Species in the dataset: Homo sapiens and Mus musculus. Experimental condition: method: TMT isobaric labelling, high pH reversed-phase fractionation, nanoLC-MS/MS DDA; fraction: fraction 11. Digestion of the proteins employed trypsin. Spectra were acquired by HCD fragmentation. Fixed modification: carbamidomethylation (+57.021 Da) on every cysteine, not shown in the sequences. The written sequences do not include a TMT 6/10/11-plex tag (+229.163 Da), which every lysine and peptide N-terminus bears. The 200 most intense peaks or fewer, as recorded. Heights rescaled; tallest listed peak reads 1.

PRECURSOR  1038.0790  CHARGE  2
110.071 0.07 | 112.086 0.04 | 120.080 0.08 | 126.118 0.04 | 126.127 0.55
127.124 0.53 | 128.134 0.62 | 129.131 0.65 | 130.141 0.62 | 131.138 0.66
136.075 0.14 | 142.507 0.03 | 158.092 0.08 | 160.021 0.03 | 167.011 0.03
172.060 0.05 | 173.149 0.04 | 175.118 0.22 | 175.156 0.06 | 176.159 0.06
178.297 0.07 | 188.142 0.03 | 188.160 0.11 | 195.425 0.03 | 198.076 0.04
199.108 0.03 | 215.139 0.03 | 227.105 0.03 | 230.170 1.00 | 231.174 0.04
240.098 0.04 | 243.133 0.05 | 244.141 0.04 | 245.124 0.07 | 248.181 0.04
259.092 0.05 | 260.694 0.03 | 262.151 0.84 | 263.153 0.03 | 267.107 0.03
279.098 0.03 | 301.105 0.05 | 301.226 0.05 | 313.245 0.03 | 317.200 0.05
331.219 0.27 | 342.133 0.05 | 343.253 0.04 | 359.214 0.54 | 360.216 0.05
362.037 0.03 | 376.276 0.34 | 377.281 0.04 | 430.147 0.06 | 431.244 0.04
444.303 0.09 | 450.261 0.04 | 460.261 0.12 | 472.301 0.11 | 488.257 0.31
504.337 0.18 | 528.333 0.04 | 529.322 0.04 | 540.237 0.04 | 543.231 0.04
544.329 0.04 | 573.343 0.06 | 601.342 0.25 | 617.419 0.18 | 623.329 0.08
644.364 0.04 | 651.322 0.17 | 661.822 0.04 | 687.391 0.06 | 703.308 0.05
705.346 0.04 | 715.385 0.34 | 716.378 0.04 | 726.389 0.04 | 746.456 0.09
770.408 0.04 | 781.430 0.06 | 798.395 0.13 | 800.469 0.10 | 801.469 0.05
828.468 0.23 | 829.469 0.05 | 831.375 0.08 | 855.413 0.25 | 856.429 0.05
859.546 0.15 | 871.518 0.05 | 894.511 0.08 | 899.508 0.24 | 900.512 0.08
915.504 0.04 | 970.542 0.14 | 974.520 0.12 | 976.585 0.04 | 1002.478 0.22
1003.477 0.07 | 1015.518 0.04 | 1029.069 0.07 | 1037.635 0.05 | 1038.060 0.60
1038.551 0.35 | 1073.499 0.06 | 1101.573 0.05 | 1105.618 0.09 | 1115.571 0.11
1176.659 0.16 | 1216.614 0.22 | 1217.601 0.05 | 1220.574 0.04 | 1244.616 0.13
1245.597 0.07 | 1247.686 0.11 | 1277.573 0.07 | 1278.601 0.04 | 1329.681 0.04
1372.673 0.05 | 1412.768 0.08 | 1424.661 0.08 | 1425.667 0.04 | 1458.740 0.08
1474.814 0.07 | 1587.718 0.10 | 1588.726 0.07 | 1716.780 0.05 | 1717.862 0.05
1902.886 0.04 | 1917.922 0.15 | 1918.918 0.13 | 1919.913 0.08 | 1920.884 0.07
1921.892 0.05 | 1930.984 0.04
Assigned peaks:
  376.276 y1
  504.337 y2
  617.419 y3
  746.456 y4
  859.546 y5
  1105.618 y7
  1176.659 y8
  1247.686 y9
  1474.814 y11
  359.214 b1
  472.301 b2
  601.342 b3
  715.385 b4
  828.468 b5
  899.508 b6
  970.542 b7
  1101.573 b8
  1216.614 b9
  1329.681 b10
  1458.740 b11
  331.219 a1
  444.303 a2
  573.343 a3
  687.391 a4
  800.469 a5
  1029.069 precursor-H2O++
  230.170 cleaved tag
  126.118 reporter
  126.127 reporter
  127.124 reporter
  128.134 reporter
  129.131 reporter
  130.141 reporter
  131.138 reporter
  231.174 cleaved tag isotope
  360.216 b1 isotope
  377.281 y1 isotope
  801.469 a5 isotope
  829.469 b5 isotope
  900.512 b6 isotope
Top hit: ELENLAAMDLELQK (0.99)
Mods: only the fixed ones | Share of listed intensity explained: 54% | Backbone bonds with an ion: 13 of 13 | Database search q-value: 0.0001 | Precursor neutral mass: 2074.143 Da